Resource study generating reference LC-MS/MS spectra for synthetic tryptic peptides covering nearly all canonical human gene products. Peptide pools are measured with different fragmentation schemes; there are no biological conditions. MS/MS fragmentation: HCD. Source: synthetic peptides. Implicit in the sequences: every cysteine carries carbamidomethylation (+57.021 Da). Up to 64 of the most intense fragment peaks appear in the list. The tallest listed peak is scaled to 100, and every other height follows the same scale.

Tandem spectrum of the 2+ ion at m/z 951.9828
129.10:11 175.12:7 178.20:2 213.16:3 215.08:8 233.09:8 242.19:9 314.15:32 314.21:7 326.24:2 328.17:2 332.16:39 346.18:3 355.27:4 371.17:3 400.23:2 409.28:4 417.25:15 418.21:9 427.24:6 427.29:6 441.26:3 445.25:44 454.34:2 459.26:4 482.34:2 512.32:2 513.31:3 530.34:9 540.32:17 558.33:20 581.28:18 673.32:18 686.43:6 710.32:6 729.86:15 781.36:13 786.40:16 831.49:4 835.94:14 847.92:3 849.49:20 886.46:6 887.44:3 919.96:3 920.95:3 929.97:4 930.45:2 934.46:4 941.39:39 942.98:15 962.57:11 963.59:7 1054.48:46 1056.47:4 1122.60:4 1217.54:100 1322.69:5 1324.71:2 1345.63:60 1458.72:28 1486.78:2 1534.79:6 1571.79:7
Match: MTVLLKYLCAEYGWR 0.99
Mods: only the fixed ones; Formula: C88H135N21O22S2; Theoretical neutral mass: 1901.9532 Da; Bond coverage: 12 of 14; Neutral mass: 1901.951 Da; Order not shown by the fragments: Y12-W14
Annotated peaks: y1 = 175.12, y4 = 581.28, y5 = 710.32, y6 = 781.36, y7 = 941.39, y8 = 1054.48, y9 = 1217.54, y10 = 1345.63, y10(2+) = 673.32, y11 = 1458.72, y11(2+) = 729.86, y12(2+) = 786.40, y13(2+) = 835.94, y14(2+) = 886.46, b2 = 233.09, b3 = 332.16, b4 = 445.25, b5 = 558.33, b6 = 686.43, b7 = 849.49, b8 = 962.57, b9 = 1122.60, b11 = 1322.69, b2-H2O = 215.08, b3-H2O = 314.15, b4-H2O = 427.24, b5-H2O = 540.32, a4 = 417.25, a5 = 530.34, precursor-H2O(2+) = 942.98, internal VL = 213.16, internal LK = 242.19, internal TVL = 314.21, internal VLL = 326.24, internal LLK = 355.27, internal TVLL = 427.29, internal VLLK = 454.34